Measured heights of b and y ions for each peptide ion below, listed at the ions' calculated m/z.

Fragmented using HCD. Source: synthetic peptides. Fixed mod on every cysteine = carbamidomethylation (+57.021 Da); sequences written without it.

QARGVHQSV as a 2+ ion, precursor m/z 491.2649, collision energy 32
118.086;9 <y1>
205.118;8 <y2>
325.180;31 <b6 2+>
333.177;4 <y3>
356.204;4 <b3>
389.209;61 <b7 2+>
413.226;3 <b4>
432.725;31 <b8 2+>
470.236;6 <y4>
512.294;30 <b5>
649.353;100 <b6>
777.411;6 <b7>
782.427;4 <y7>

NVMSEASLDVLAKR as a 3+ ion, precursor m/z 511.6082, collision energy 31
175.119;12 <y1>
214.119;46 <b2>
244.171;1 <y4 2+>
293.705;3 <y5 2+>
303.214;6 <y2>
345.159;7 <b3>
351.219;2 <y6 2+>
374.251;16 <y3>
407.761;5 <y7 2+>
451.277;12 <y8 2+>
486.795;30 <y9 2+>
487.335;22 <y4>
551.317;18 <y10 2+>
586.404;22 <y5>
594.833;66 <y11 2+>
660.353;100 <y12 2+>
701.430;43 <y6>
709.887;3 <y13 2+>
814.515;25 <y7>
901.547;42 <y8>
972.584;31 <y9>
1101.626;11 <y10>
1188.658;9 <y11>

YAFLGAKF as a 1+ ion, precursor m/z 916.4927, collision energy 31
235.108;64 <b2>
294.181;67 <y2>
365.218;21 <y3>
382.176;100 <b3>
422.240;60 <y4>
495.260;5 <b4>
535.324;43 <y5>
552.282;16 <b5>
623.319;19 <b6>
682.392;29 <y6>
753.429;8 <y7>

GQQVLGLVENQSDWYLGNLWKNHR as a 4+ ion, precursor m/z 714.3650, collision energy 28
175.119;13 <y1>
186.087;40 <b2>
312.178;6 <y2>
314.146;39 <b3>
413.214;27 <b4>
426.221;9 <y3>
484.265;4 <y7 2+>
512.775;22 <y8 2+>
526.298;18 <b5>
554.316;12 <y4>
569.317;31 <y9 2+>
583.320;14 <b6>
644.315;4 <y15 3+>
650.849;39 <y10 2+>
687.329;4 <y16 3+>
696.404;36 <b7>
720.352;7 <y17 3+>
740.395;11 <y5>
743.889;44 <y11 2+>
758.047;2 <y18 3+>
795.472;12 <b8>
801.402;48 <y12 2+>
814.749;6 <y20 3+>
844.918;100 <y13 2+>
853.479;7 <y6>
908.948;24 <y14 2+>
924.515;4 <b9>
965.969;52 <y15 2+>
1024.544;16 <y8>
1030.490;55 <y16 2+>
1080.025;21 <y17 2+>
1137.628;8 <y9>
1165.077;11 <y19 2+>
1221.619;7 <y20 2+>
1300.691;5 <y10>
1486.770;2 <y11>

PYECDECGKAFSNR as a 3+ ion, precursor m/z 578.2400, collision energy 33
175.119;11 <y1>
261.123;33 <b2>
289.162;6 <y2>
361.701;4 <y6 2+>
376.194;31 <y3>
390.166;14 <b3>
390.212;4 <y7 2+>
470.227;20 <y8 2+>
523.262;53 <y4>
534.748;20 <y9 2+>
550.197;5 <b4>
592.262;21 <y10 2+>
594.299;100 <y5>
605.729;4 <b10 2+>
665.224;14 <b5>
672.277;79 <y11 2+>
722.394;12 <y6>
736.798;97 <y12 2+>
779.416;38 <y7>
794.266;5 <b6>
818.330;97 <y13 2+>
939.447;22 <y8>
954.297;2 <b7>
1011.318;2 <b8>
1068.489;11 <y9>
1183.516;13 <y10>
1343.547;7 <y11>

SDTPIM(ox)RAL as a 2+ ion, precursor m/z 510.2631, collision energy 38
132.102;12 <y1>
203.066;100 <b2>
203.139;5 <y2>
304.114;12 <b3>
310.183;5 <y5 2+>
358.710;88 <y6 2+>
359.240;10 <y3>
409.234;5 <y7 2+>
506.276;67 <y4>
619.360;70 <y5>
716.412;85 <y6>
817.460;8 <y7>

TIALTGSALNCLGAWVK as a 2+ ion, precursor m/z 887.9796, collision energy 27
147.113;15 <y1>
215.139;45 <b2>
246.181;20 <y2>
286.176;100 <b3>
399.260;19 <b4>
432.261;21 <y3>
500.308;15 <b5>
503.298;9 <y4>
557.329;7 <b6>
560.319;26 <y5>
673.403;11 <y6>
688.853;13 <y13 2+>
745.395;9 <y14 2+>
833.434;15 <y7>
947.477;55 <y8>
1060.561;57 <y9>
1131.598;32 <y10>
1218.630;26 <y11>
1275.651;93 <y12>
1376.699;96 <y13>
1489.783;16 <y14>
1560.820;26 <y15>

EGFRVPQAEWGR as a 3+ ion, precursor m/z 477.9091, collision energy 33
175.119;18 <y1>
187.071;5 <b2>
232.140;22 <y2>
343.685;2 <b6 2+>
418.220;85 <y3>
422.209;10 <y7 2+>
490.241;9 <b4>
547.262;58 <y4>
549.794;8 <y9 2+>
589.309;10 <b5>
618.299;100 <y5>
623.328;16 <y10 2+>
651.839;26 <y11 2+>
746.358;18 <y6>
814.421;5 <b7>
843.411;11 <y7>
885.458;2 <b8>
942.479;1 <y8>

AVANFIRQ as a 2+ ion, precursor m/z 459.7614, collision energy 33
147.076;4 <y1>
171.113;36 <b2>
242.150;4 <b3>
303.178;12 <y2>
416.262;17 <y3>
563.330;20 <y4>
677.373;27 <y5>
748.410;100 <y6>

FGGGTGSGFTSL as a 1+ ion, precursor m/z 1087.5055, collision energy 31
132.102;7 <y1>
205.097;48 <b2>
219.134;52 <y2>
262.119;41 <b3>
319.140;48 <b4>
320.182;100 <y3>
420.188;59 <b5>
467.250;19 <y4>
477.209;59 <b6>
524.271;15 <y5>
564.241;85 <b7>
611.304;26 <y6>
621.263;96 <b8>
668.325;56 <y7>
768.331;74 <b9>
769.373;30 <y8>
826.394;22 <y9>
869.379;48 <b10>
883.416;22 <y10>
940.437;11 <y11>
956.411;22 <b11>

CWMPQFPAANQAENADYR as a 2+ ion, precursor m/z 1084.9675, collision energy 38
175.119;16 <y1>
338.182;100 <y2>
347.117;77 <b2>
453.209;5 <y3>
478.158;21 <b3>
524.246;2 <y4>
638.289;13 <y5>
660.302;2 <y12 2+>
767.332;4 <y6>
838.369;13 <y7>
966.428;3 <y8>
1080.470;13 <y9>
1151.508;9 <y10>
1222.545;10 <y11>
1319.597;81 <y12>
1466.666;12 <y13>
1691.777;13 <y15>

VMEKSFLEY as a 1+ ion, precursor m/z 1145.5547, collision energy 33
231.116;60 <b2>
311.124;3 <y2>
360.159;48 <b3>
488.254;36 <b4>
575.286;100 <b5>
722.354;53 <b6>
786.403;32 <y6>
835.438;51 <b7>
915.446;12 <y7>
964.481;33 <b8>
1046.486;4 <y8>

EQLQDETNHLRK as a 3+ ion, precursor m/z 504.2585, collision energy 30
147.113;2 <y1>
258.108;9 <b2>
277.182;2 <y4 2+>
303.214;5 <y2>
334.204;2 <y5 2+>
384.727;11 <y6 2+>
416.298;8 <y3>
449.249;18 <y7 2+>
506.762;82 <y8 2+>
553.357;8 <y4>
570.791;68 <y9 2+>
627.333;100 <y10 2+>
667.400;6 <y5>
691.363;2 <y11 2+>
768.448;7 <y6>
897.490;5 <y7>
1012.517;15 <y8>